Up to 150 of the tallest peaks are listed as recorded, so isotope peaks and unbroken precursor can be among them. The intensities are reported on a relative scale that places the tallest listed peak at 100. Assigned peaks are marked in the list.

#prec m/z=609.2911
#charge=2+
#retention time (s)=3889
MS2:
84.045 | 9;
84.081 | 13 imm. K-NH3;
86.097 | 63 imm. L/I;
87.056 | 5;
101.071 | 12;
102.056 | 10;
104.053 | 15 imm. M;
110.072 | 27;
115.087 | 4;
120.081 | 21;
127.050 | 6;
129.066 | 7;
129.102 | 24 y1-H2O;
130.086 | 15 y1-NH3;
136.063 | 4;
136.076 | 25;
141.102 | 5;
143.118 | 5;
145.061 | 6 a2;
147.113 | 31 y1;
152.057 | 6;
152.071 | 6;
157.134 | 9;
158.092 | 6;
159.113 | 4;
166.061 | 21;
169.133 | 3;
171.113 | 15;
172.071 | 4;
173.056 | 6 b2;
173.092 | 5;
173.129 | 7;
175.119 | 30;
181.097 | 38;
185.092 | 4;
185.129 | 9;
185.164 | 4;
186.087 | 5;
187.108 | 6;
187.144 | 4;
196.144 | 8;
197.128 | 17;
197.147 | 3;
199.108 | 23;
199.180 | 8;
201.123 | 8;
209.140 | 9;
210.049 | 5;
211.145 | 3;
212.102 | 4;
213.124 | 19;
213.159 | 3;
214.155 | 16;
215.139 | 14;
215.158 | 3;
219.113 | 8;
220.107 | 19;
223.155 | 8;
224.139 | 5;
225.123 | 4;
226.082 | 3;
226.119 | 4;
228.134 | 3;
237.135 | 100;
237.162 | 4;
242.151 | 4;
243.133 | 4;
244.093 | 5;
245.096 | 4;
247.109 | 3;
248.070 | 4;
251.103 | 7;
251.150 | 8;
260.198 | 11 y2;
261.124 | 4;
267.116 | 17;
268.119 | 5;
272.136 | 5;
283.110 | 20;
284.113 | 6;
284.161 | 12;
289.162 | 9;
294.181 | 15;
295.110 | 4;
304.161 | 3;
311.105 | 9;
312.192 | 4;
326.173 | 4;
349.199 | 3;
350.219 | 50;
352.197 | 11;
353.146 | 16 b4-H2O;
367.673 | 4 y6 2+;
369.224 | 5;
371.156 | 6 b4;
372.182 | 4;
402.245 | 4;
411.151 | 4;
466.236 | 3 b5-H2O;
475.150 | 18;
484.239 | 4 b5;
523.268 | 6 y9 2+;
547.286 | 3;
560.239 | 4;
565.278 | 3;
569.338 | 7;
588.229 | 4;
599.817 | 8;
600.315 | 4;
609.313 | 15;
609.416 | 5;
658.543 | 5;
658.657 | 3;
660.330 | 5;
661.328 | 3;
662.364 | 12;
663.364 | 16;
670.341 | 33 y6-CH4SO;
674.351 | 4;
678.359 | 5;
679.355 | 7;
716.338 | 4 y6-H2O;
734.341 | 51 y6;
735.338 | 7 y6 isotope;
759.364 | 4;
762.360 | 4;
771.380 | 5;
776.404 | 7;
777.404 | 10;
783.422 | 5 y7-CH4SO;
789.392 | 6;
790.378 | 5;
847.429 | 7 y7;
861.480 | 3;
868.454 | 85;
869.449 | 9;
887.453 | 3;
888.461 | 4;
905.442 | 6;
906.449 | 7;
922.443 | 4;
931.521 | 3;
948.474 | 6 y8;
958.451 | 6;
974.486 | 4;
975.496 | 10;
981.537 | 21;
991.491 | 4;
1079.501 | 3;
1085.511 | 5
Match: GDPTIPM[+15.9949]DDIK (confident, 99%)
Modifications: oxidation on M7
Formula: C51H84N12O20S
Theoretical neutral mass: 1216.5646 Da
Share of listed intensity explained: 22%
Bond coverage: 6 of 10
Species: Caenorhabditis elegans
Precursor neutral mass: 1216.568 Da

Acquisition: Organisms in this study: Caenorhabditis elegans and Homo sapiens. The protease used was trypsin. Instrument used: Q Exactive HF. Fragmentation used: HCD.